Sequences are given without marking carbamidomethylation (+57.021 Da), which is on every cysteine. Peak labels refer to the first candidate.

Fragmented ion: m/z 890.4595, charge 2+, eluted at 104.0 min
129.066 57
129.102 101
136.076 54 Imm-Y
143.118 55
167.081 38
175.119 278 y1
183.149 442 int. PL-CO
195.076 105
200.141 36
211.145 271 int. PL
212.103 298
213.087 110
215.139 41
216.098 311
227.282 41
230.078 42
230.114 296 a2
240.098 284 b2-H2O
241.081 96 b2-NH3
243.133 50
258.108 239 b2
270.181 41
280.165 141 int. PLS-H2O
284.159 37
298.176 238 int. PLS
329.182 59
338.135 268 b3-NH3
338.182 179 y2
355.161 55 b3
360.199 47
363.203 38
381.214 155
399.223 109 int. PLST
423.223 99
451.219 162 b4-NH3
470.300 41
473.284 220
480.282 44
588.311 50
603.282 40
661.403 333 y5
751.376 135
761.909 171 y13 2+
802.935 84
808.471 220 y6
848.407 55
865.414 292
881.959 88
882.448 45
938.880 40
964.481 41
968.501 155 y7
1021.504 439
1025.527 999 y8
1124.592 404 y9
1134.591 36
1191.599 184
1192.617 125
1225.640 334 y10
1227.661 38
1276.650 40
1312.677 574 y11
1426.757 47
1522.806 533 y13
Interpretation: QEPLSTVGCFPLLYR [99%]
Calculated mass: 1778.9025 Da
Error: +1.1 ppm
Share of listed intensity explained: 64%
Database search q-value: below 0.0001
Species: Paracoccus denitrificans
Observed mass: 1778.904 Da
Probably co-isolated: TNLEAYIANNDRDSNETDNAFGIGVNYDLGGAR/4 at m/z 890.66, with b2 216.098, b3 329.182, y4 360.199, y5 473.284, y6 588.311, y7 751.376, y8 865.414, y9 964.481, y10 1021.504, y11 1134.591

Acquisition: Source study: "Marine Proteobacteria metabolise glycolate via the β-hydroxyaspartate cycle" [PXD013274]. Species sampled: Paracoccus denitrificans PD1222. Experimental condition: strain: PD1222; material: cells; time: mid-exponential phase; extract: SDS lysate, tryptic peptides (SP3). Proteins were subjected to digestion with trypsin. Instrument | Q Exactive.